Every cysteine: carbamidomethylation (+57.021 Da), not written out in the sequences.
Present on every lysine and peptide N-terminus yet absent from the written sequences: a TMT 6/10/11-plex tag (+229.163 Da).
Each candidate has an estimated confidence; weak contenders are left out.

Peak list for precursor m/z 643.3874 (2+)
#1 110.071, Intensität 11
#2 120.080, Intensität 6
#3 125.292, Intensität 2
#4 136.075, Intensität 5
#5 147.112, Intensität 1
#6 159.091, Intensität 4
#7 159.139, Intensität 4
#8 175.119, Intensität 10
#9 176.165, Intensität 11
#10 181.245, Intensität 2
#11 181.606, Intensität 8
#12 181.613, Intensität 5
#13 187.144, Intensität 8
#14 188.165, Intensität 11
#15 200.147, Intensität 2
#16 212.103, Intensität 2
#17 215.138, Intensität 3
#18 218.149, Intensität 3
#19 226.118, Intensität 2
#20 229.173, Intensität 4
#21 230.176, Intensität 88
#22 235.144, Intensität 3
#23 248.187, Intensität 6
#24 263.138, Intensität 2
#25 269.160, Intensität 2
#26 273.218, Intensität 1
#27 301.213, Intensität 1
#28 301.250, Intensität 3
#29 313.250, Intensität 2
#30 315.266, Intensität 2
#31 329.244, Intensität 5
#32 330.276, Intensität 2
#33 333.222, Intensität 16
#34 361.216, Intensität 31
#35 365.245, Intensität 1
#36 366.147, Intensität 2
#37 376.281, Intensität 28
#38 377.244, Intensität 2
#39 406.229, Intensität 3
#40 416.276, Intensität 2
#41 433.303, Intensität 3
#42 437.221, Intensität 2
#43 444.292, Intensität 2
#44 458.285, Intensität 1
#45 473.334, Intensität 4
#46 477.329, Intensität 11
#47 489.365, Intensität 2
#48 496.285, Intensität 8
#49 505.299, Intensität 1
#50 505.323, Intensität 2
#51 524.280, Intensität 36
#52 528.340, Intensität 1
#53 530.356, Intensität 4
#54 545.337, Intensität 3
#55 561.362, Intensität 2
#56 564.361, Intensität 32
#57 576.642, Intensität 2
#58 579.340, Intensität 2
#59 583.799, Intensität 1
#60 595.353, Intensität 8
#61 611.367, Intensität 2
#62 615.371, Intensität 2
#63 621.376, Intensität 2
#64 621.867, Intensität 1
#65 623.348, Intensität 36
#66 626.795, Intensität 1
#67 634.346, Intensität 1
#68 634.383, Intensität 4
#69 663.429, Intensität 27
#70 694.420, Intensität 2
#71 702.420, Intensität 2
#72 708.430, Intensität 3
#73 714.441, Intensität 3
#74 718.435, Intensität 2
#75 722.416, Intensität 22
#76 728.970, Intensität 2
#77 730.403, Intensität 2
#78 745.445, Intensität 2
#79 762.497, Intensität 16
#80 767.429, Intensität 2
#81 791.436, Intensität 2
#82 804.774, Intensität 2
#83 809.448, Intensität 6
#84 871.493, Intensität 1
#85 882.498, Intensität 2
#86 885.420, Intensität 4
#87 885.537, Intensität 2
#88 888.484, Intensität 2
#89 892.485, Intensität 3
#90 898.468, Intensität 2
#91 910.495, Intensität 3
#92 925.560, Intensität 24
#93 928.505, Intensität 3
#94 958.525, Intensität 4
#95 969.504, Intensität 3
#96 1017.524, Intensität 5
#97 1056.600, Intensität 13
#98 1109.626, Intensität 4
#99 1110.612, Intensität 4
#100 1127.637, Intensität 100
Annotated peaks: Y immonium 136.075, a1 333.222, b1 361.216, y1 376.281, y2 477.329, a2 496.285, b2 524.280, y3 564.361, a3 595.353, b3 623.348, p-H2O 2+ 634.383, y4 663.429, a4 694.420, b4 722.416, y5 762.497, b5-H2O 791.436, b5 809.448, a6 882.498, b6-H2O 892.485, b6 910.495, y6 925.560
Sequence: MYVVSTK
How sure: confident, 99%
PTMs: only the fixed ones
Formula: C53[13C]8H102N10[15N]2O15S
Calculated monoisotopic mass: 1284.7517 Da
Mass error: +6.6 ppm
Cleavages seen: 6 of 6
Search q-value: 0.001
Observed mass: 1284.760 Da

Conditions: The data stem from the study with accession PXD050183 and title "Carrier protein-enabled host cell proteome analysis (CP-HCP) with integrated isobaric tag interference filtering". Sample organism: Escherichia coli. enzyme=trypsin. Setup: Orbitrap Fusion, HCD.